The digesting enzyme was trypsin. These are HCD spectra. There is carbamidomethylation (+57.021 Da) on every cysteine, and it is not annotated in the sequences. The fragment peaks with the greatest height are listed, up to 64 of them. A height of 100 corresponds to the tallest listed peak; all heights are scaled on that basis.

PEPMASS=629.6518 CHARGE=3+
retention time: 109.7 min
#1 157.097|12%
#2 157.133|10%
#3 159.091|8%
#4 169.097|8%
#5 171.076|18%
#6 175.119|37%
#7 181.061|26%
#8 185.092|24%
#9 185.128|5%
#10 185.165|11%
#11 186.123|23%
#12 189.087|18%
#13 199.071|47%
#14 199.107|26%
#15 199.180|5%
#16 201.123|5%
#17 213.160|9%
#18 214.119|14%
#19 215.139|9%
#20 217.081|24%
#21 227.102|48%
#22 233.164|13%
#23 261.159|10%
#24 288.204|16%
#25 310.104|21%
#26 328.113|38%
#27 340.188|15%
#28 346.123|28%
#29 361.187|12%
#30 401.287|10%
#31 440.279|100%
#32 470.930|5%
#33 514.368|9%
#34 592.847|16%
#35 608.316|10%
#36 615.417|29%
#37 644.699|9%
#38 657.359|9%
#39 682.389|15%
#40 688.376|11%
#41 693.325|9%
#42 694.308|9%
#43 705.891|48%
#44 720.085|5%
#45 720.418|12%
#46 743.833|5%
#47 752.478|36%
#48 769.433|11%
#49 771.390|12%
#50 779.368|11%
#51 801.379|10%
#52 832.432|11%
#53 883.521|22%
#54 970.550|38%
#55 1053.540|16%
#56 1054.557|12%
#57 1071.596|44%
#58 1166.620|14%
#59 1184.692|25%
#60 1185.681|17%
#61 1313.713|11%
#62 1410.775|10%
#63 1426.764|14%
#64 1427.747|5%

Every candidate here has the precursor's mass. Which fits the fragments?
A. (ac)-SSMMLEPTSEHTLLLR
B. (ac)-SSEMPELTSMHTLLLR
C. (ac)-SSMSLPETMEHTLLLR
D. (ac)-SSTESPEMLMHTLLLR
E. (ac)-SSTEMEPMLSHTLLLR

B: (ac)-SSEMPELTSMHTLLLR.

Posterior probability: 0.99
Matched peaks: y1 = 175.119, y2 = 288.204, y3 = 401.287, y4 = 514.368, y5 = 615.417, y6 = 752.478, y7 = 883.521, y8 = 970.550, y9 = 1071.596, y10 = 1184.692, y10++ = 592.847, y11 = 1313.713, y11++ = 657.359, y12 = 1410.775, y12++ = 705.891, b2 = 217.081, b3 = 346.123, b13++ = 743.833, y9-NH3 = 1054.557, b2-H2O = 199.071, b3-H2O = 328.113, a2 = 189.087, int(PE-CO) = 199.107, int(LT) = 215.139, int(PE) = 227.102, int(PEL) = 340.188